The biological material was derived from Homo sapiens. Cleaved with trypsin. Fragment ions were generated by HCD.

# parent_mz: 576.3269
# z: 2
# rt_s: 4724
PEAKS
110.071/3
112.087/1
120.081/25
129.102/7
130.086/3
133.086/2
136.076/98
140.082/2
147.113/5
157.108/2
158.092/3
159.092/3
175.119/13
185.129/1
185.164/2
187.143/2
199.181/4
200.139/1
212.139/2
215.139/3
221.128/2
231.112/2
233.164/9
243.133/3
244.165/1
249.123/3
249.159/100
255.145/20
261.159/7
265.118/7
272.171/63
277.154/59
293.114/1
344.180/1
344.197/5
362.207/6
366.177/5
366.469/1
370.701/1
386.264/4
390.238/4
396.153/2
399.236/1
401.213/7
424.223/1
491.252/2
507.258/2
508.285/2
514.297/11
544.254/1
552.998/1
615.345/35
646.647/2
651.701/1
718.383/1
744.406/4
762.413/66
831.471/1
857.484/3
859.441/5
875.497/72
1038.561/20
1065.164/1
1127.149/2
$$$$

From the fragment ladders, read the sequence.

With m/z 576.3269 and charge 2+, the precursor has a neutral mass of 1150.639 Da.

y series, C-terminal end first, starting from the mass of water plus a proton (19.018):
y1 175.119: +156.101 = R
y2 272.171: +97.052 = P
y3 401.213: +129.042 = E
y4 514.297: +113.084 = L/I
y5 615.345: +101.048 = T
y6 762.413: +147.068 = F
y7 875.497: +113.084 = L/I
y8 1038.561: +163.064 = Y
Taking the last y ion from MH+ leaves 113.09 = L/I

From a start of one proton (1.007), the b ions read from the N-terminal end:
b2 277.154: +276.147 = possibly L/I + Y
b3 390.238: +113.084 = L/I

The matched peptide is IYLFTLEPR, calculated mass 1150.639 Da. Note that the steps do not separate L from I.

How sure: 0.99
Peaks accounted for:
- Imm-R-NH3, 112.087
- Imm-F, 120.081
- Imm-Y, 136.076
- y1-H2O, 157.108
- y1-NH3, 158.092
- y1, 175.119
- int. TL-CO, 187.143
- int. TL, 215.139
- int. FT-CO, 221.128
- int. FT-H2O, 231.112
- int. LF-CO, 233.164
- int. LE, 243.133
- int. FT, 249.123
- a2, 249.159
- y2-NH3, 255.145
- int. LF, 261.159
- y2, 272.171
- b2, 277.154
- int. TLE, 344.180
- int. LFT-H2O, 344.197
- int. LFT, 362.207
- b3, 390.238
- y3, 401.213
- int. YLF, 424.223
- int. FTLE, 491.252
- y4, 514.297
- y5, 615.345
- y6-H2O, 744.406
- y6, 762.413
- y7-H2O, 857.484
- y7, 875.497
- y8, 1038.561